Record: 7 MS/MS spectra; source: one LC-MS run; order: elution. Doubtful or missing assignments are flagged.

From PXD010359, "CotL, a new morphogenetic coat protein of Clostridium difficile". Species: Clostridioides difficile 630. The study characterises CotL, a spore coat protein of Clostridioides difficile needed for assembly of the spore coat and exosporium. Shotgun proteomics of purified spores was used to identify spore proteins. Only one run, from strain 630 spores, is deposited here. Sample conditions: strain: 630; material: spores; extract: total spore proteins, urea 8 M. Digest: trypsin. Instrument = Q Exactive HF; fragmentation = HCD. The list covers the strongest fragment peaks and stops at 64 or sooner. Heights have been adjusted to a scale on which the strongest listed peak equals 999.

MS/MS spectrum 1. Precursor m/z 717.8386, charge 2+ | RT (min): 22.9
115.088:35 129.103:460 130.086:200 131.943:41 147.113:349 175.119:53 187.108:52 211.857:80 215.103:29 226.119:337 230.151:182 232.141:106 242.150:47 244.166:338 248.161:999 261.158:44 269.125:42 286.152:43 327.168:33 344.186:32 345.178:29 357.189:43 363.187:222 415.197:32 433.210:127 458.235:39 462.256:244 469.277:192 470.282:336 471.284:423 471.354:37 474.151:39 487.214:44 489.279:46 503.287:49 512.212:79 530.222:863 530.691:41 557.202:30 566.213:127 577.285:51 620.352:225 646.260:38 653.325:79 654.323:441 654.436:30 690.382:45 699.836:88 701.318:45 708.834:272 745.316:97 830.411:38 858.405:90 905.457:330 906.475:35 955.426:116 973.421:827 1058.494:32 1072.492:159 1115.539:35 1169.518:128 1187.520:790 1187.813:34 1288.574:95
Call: EREN(+0.98)GGTLDVDTK (very high)
Ions assigned: y1 at 147.113 | y2 at 248.161 | y3 at 363.187 | y4 at 462.256 | y5 at 577.285 | y9 at 905.457 | y12(2+) at 653.325 | b2 at 286.152 | b3 at 415.197 | b4 at 530.222 | b7 at 745.316 | b8 at 858.405 | b9 at 973.421 | b9(2+) at 487.214 | b10 at 1072.492 | b11 at 1187.520 | b12 at 1288.574 | y1-H2O at 129.103 | y1-NH3 at 130.086 | y2-H2O at 230.151 | y3-H2O at 345.178 | b2-NH3 at 269.125 | b4-H2O at 512.212 | b9-H2O at 955.426 | b11-H2O at 1169.518 | precursor-H2O(2+) at 708.834 | internal-DV-CO at 187.108 | internal-DV at 215.103

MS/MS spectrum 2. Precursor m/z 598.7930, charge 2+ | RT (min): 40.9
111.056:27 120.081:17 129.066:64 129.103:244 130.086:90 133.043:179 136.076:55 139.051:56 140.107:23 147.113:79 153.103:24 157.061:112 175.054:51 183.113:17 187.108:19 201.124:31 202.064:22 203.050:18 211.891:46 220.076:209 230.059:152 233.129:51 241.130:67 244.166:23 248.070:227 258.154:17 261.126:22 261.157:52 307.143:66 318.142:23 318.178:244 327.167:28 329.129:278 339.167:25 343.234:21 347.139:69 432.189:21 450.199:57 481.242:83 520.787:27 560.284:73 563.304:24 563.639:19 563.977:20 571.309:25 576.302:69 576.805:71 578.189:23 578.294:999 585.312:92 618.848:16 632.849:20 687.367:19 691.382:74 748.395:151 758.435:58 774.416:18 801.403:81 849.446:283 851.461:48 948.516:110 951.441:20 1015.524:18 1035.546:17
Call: C(+57.02)SVTGIPYGGGK picked at isotope +1 (very high)
Ions assigned: y1 at 147.113 | y3 at 261.157 | y4 at 318.178 | y5 at 481.242 | y6 at 578.294 | y7 at 691.382 | y8 at 748.395 | y9 at 849.446 | y10 at 948.516 | y11 at 1035.546 | b2 at 248.070 | b3 at 347.139 | y1-H2O at 129.103 | y1-NH3 at 130.086 | y2-NH3 at 187.108 | b2-H2O at 230.059 | b3-H2O at 329.129 | a1 at 133.043 | a2 at 220.076 | internal-VT-H2O at 183.113 | internal-VT at 201.124 | internal-PY-CO at 233.129 | internal-PY at 261.126 | internal-PYGGG at 432.189 | immonium Y at 136.076

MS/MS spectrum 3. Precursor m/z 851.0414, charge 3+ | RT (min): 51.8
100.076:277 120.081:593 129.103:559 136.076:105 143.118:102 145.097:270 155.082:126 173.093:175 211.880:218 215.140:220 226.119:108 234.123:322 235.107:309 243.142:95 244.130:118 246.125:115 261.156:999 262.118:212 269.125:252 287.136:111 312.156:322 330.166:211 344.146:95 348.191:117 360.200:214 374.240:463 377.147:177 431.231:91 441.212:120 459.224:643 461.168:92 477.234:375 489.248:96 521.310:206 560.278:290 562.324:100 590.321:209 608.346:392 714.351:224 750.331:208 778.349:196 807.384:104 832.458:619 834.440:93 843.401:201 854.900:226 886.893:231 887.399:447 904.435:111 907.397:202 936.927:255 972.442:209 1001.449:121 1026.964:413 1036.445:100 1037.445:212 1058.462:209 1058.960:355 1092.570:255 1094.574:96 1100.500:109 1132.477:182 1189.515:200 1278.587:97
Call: ATNFDEVC(+57.02)LGYN(+0.98)KEEAM(+15.99)AEANR picked at isotope +2 (high)
Ions assigned: y3 at 360.200 | y4 at 489.248 | y5 at 560.278 | y7 at 778.349 | y8 at 907.397 | y9 at 1036.445 | y13(2+) at 750.331 | y15(2+) at 886.893 | y18(2+) at 1058.462 | b2 at 173.093 | b3 at 287.136 | y7-CH4SO at 714.351 | y8-CH4SO at 843.401 | y9-CH4SO at 972.442 | b2-H2O at 155.082 | b3-H2O at 269.125 | a2 at 145.097 | internal-DEV at 344.146 | internal-NFD at 377.147 | immonium F at 120.081 | immonium Y at 136.076 | y15(2+) isotope at 887.399 | y9 isotope at 1037.445 | y18(2+) isotope at 1058.960

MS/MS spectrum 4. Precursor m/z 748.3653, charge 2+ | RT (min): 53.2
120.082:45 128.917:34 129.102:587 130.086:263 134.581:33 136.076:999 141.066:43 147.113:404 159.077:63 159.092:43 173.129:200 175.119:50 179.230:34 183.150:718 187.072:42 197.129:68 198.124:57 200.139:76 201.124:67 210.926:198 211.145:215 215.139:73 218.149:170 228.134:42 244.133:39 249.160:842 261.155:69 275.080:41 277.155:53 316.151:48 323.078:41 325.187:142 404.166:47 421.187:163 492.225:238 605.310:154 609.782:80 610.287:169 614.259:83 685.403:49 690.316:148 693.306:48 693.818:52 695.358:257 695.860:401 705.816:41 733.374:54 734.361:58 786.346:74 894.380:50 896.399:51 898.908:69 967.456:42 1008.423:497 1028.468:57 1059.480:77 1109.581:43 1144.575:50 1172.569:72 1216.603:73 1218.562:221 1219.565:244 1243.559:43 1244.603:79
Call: YIPINC(+57.02)EIAC(+57.02)NK picked at isotope +1 (high)
Ions assigned: y1 at 147.113 | y2 at 261.155 | y3 at 421.187 | y4 at 492.225 | y5 at 605.310 | y6 at 734.361 | y7 at 894.380 | y8 at 1008.423 | y10 at 1218.562 | y10(2+) at 609.782 | b2 at 277.155 | y1-H2O at 129.102 | y1-NH3 at 130.086 | y2-NH3 at 244.133 | y3-NH3 at 404.166 | a2 at 249.160 | internal-IP-CO at 183.150 | internal-IN-CO at 200.139 | internal-IP at 211.145 | internal-IN at 228.134 | internal-NC(+57.02) at 275.080 | internal-PIN at 325.187 | internal-PINC(+57.02)E at 614.259 | immonium Y at 136.076 | y10(2+) isotope at 610.287 | y10 isotope at 1219.565

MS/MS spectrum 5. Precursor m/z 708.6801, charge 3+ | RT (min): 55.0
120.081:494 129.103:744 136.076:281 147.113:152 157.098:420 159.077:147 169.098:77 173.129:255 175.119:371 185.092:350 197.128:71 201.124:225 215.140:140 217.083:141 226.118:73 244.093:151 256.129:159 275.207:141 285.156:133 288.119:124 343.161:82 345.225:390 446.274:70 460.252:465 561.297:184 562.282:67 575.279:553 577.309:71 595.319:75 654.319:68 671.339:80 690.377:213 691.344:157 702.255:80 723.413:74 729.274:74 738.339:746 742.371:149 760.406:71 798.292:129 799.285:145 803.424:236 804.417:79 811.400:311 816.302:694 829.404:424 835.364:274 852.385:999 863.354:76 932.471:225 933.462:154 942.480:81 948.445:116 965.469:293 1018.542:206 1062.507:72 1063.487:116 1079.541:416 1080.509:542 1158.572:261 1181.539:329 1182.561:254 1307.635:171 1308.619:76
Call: IKGEGADASITDLNYDDAVR picked at isotope +1 (very high)
Ions assigned: y1 at 175.119 | y3 at 345.225 | y4 at 460.252 | y5 at 575.279 | y6 at 738.339 | y7 at 852.385 | y8 at 965.469 | y9 at 1080.509 | y10 at 1181.539 | y12(2+) at 691.344 | b7 at 671.339 | b8 at 742.371 | b9 at 829.404 | b10 at 942.480 | b12 at 1158.572 | y7-NH3 at 835.364 | y8-NH3 at 948.445 | y9-NH3 at 1063.487 | b7-NH3 at 654.319 | b9-H2O at 811.400 | internal-AS at 159.077 | internal-SI-CO at 173.129 | internal-IT-H2O at 197.128 | internal-SI at 201.124 | internal-IT at 215.140 | internal-TD at 217.083 | internal-GEG at 244.093 | internal-DLN at 343.161 | immonium Y at 136.076

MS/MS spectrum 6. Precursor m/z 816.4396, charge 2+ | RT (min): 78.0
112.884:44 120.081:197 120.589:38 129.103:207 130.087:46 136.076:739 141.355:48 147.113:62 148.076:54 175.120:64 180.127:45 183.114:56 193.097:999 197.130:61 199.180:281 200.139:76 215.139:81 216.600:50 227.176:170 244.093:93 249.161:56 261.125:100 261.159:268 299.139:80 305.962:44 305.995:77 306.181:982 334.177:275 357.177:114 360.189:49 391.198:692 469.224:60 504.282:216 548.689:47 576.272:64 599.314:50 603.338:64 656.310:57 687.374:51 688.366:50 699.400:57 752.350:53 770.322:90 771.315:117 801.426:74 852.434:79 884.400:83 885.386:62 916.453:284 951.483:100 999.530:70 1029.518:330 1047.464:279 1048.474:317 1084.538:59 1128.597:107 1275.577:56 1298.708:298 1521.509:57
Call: (+57.02)-YIGLVLDNAQNINK (moderate)
Ions assigned: y1 at 147.113 | y2 at 261.159 | y6 at 687.374 | y7 at 801.426 | y8 at 916.453 | y9 at 1029.518 | y10 at 1128.597 | y12 at 1298.708 | b2 at 334.177 | b3 at 391.198 | b4 at 504.282 | b5 at 603.338 | y1-H2O at 129.103 | y1-NH3 at 130.087 | y5-NH3 at 599.314 | b9-NH3 at 999.530 | a1 at 193.097 | a2 at 306.181 | immonium Y at 136.076

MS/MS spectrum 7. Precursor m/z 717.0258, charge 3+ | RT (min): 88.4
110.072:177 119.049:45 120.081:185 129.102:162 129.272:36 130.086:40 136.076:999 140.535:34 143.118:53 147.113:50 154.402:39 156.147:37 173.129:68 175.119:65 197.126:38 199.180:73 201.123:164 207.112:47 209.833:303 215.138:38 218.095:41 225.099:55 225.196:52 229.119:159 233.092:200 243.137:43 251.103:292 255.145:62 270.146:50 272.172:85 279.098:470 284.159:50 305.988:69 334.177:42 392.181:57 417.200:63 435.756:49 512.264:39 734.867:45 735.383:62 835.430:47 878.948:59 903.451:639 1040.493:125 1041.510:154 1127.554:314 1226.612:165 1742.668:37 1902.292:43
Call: YDLSTVELVSHPNC(+57.02)FIPR picked at isotope +2 (very high)
Ions assigned: y1 at 175.119 | y2 at 272.172 | y7 at 903.451 | y10 at 1226.612 | y12(2+) at 734.867 | b2 at 279.098 | b3 at 392.181 | y2-NH3 at 255.145 | a2 at 251.103 | internal-LS-CO at 173.129 | internal-LS at 201.123 | internal-SH at 225.099 | internal-DL at 229.119 | internal-DLST at 417.200 | immonium H at 110.072 | immonium F at 120.081 | immonium Y at 136.076